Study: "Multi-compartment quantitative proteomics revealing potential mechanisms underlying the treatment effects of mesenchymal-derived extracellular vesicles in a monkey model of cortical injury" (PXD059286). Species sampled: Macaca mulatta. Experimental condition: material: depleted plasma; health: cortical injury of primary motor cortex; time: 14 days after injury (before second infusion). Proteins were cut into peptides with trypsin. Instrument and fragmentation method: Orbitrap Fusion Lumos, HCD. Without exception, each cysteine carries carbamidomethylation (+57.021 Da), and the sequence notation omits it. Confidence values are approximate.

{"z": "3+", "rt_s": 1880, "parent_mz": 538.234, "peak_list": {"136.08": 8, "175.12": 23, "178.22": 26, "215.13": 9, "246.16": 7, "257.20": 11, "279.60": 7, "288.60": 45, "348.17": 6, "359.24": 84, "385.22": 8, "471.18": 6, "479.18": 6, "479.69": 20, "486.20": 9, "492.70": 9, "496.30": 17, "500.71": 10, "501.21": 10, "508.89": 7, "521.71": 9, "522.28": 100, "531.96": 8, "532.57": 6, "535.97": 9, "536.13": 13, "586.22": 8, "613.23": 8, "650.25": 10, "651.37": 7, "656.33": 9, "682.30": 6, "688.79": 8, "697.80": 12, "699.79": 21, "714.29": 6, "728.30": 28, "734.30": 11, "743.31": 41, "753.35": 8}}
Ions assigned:
y_1	175.12
y_2	246.16
y_3	359.24
y_4	496.30
y_5	656.33
b_8++	479.18
y_6-NH3	753.35
parent-NH3+++	532.57
Sequences that fit: {"KSVQEFANCHLAR with an iron(III) ion in place of three protons (+52.911 Da) (unlocalised)": "40%"}
Observed mass: 1611.680 Da